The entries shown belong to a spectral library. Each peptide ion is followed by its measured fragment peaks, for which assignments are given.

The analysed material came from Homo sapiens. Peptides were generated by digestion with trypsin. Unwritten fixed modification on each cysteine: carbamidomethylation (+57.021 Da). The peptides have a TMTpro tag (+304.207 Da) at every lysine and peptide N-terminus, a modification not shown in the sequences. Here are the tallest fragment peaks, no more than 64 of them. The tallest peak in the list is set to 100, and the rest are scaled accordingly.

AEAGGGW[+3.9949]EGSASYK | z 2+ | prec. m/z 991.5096
146.06 5
173.15 11
174.06 7
176.16 6
178.17 7
222.16 4
230.17 88
232.18 21
248.19 5
304.23 4
305.21 58 whole tag
321.21 4
348.26 38 a1
354.14 5
376.25 90 b1
388.29 16
450.32 4
451.32 100 y1
477.30 21 a2
504.29 4
505.29 97 b2
548.34 13 a3
562.23 4
576.33 49 b3
614.38 47 y2
633.35 29 b4
662.38 4 a5
690.37 20 b5
701.42 49 y3
747.40 17 b6
764.42 40
772.45 24 y4
859.49 12 y5
916.51 40 y6
937.47 25 b7
1027.54 4 y7-H2O
1038.52 9 a8
1045.55 14 y7
1066.51 27 b8
1123.53 10 b9
1182.57 9 a10
1192.55 7 b10-H2O
1210.57 15 b10
1218.60 8 y8-NH3
1235.61 5
1253.61 4 a11
1263.59 6 b11-H2O
1281.60 14 b11
1292.64 6 y9
1340.64 4 a12
1349.67 7 y10
1350.63 6 b12-H2O
1368.64 9 b12
1406.69 12 y11
1477.72 8 y12
1513.69 4 b13-H2O
1531.70 6 b13
1606.77 5 y13
1677.81 5
1752.85 5
1808.88 4
1821.88 10
1826.89 22
1964.00 6
Estimated confidence: probable

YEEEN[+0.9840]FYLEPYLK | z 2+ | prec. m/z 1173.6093
110.07 5
110.17 3
120.08 11 immonium F
136.08 25 immonium Y
156.86 3
173.14 4
230.17 32
232.17 6
233.12 6
233.18 14
235.10 4
243.13 5
249.15 4
258.10 5
261.12 7
263.10 3
283.14 4
297.20 3
305.21 37 whole tag
374.20 5
388.28 5
390.29 3
406.18 3
434.72 3
440.28 19 a1
451.32 81 y1
455.78 3
468.28 33 b1
513.93 3
520.31 3
548.37 4
564.41 37 y2
569.32 13 a2
595.36 10
597.32 29 b2
659.44 3
669.40 4
696.53 3
698.37 5 a3
726.36 32 b3
727.47 11 y3
824.52 100 y4
827.41 7 a4
855.40 33 b4
861.50 5
873.41 7
898.45 4
935.55 15 y5-H2O
951.81 3
952.42 4 b5-H2O
953.56 11 y5
969.43 4
970.43 64 b5
1066.64 6 y6
1089.50 6 a6
1117.50 37 b6
1252.57 5 a7
1280.57 20 b7
1376.77 5 y8
1393.65 10 b8
1491.44 4
1506.21 4
1520.43 4
1671.79 4
Estimated confidence: secure

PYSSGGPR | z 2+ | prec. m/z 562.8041
110.07 9
112.09 14 immonium R-NH3
113.07 3
115.09 10
116.07 5
136.08 3 immonium Y
140.08 9
147.09 2
155.08 7
157.11 3
158.09 13 y1-NH3
175.12 44 y1
201.64 3
212.14 12
215.11 6
230.17 17
232.18 6
233.13 5
255.15 37 y2-NH3
261.12 3
272.17 8 y2
305.21 14 whole tag
312.17 19 y3-NH3
329.19 7 y3
348.15 3
352.19 3
369.19 9 y4-NH3
386.21 9 y4
420.24 3
438.21 3
451.32 3
456.22 4 y5-NH3
464.21 6
473.25 9 y5
537.34 7 a2
543.25 3 y6-NH3
546.30 9
560.28 8 y6
565.33 13 b2
624.37 2 a3
634.35 3 b3-H2O
652.36 8 b3
706.34 12
721.38 2 b4-H2O
723.34 6 y7
739.40 5 b4
796.42 8 b5
803.37 3
820.39 13
853.44 14 b6
877.42 8
895.44 12
904.43 3
909.45 3
934.45 3
946.45 5
947.44 11
949.45 13
952.46 23
963.47 13
964.47 61
969.48 100
993.46 4
997.48 5
Estimated confidence: secure